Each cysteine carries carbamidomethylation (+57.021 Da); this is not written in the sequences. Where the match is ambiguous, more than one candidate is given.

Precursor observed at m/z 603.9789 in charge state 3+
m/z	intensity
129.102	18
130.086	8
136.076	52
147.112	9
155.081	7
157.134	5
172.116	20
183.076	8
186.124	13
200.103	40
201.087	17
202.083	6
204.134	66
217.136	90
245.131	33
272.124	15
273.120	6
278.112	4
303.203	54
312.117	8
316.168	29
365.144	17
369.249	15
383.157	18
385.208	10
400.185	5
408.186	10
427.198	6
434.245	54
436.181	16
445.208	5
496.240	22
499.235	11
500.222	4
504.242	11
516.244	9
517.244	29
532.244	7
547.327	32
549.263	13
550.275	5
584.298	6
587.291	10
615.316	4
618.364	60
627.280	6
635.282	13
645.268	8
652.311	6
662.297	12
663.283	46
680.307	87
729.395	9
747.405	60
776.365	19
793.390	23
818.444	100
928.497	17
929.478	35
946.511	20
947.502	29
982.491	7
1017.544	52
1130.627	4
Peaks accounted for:
129.102 → y1-H2O+
130.086 → y1-NH3+
136.076 → Imm-Y
147.112 → y1+
183.076 → int AE-H2O
186.124 → y2-H2O+
200.103 → int AQ
201.087 → int AE
202.083 → int SN
204.134 → y2+
217.136 → a2+
245.131 → b2+
272.124 → int AEA
273.120 → int ASN
278.112 → int NY
303.203 → y3+
316.168 → b3+
365.144 → int SNY
385.208 → int AEAL
400.185 → int AQAE
434.245 → y4+
436.181 → int ASNY
445.208 → int EALM
499.235 → b5-H2O+
500.222 → b5-NH3+
517.244 → b5+
547.327 → y5+
618.364 → y6+
652.311 → a6+
662.297 → b6-H2O+
663.283 → b6-NH3+
680.307 → b6+
729.395 → y7-H2O+
747.405 → y7+
776.365 → b7-NH3+
793.390 → b7+
818.444 → y8+
928.497 → y9-H2O+
929.478 → y9-NH3+
946.511 → y9+
1017.544 → y10+
1130.627 → y11+
Likeliest peptide: MLASNYLAQAEALMVGK
How sure: 99%
PTMs: none
Molecular formula: C79H132N20O24S2
Calculated mass: 1808.9165 Da
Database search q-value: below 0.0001
Protein: Glucose-6-phosphate isomerase (SMACR_00816, A0A8S9A3C7)
Precursor neutral mass: 1808.915 Da
Order not fixed by the main ion series: M1-L2, S4-N5

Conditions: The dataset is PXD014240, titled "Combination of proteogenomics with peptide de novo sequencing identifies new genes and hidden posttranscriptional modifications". Derived from Sordaria macrospora. Recorded for this sample: strain: R19027 (wild type); genotype: wild type; genome: PRJNA391581; material: mycelium; time: 7 days; medium: BMM liquid medium; method: trypsin digestion, pH 8. Protein digestion was performed with trypsin.